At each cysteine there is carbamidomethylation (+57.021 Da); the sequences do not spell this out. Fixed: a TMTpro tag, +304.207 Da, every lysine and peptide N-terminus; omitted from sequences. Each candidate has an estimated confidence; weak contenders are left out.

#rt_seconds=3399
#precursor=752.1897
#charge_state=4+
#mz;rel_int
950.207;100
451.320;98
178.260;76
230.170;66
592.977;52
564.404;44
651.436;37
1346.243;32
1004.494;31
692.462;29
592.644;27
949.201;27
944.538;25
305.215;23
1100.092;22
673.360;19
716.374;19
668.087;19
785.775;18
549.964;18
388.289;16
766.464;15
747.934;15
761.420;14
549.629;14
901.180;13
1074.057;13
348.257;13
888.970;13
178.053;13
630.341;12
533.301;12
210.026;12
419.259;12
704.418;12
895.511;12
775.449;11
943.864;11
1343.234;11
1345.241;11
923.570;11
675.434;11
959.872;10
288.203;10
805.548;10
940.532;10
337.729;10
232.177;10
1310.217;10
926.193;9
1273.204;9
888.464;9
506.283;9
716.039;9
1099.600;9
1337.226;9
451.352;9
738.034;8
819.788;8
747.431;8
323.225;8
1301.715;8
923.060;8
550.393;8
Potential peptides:
1. NNVEQDLKEKEDTVK (confidence 99%)
Formula: C106[13C]28H225N25[15N]8O42 | Calculated monoisotopic mass: 3004.7187 Da | Mass error: +3.7 ppm | Intensity explained: 28% | Species: Mus musculus | Measured neutral mass: 3004.730 Da
Fragment matches: tag ion at 305.215 | b1 at 419.259 | y1 at 451.320 | b2 at 533.301 | y2 at 550.393 | y3 at 651.436 | y9+++ at 668.087 | int LKE at 675.434 | b10+++ at 704.418 | b11+++ at 747.431 | parent-NH3++++ at 747.934 | b4 at 761.420 | y4 at 766.464 | b8++ at 775.449 | b12+++ at 785.775 | y5 at 895.511 | b6 at 1004.494

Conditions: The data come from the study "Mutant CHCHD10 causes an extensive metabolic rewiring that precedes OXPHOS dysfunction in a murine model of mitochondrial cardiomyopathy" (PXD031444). The biological material was derived from Mus musculus. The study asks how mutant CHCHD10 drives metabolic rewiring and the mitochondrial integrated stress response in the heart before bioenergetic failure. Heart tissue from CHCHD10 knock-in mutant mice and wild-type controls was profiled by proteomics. Conditions of this sample: material: heart. Proteolysis was carried out with trypsin. These are HCD spectra acquired on Orbitrap Fusion Lumos.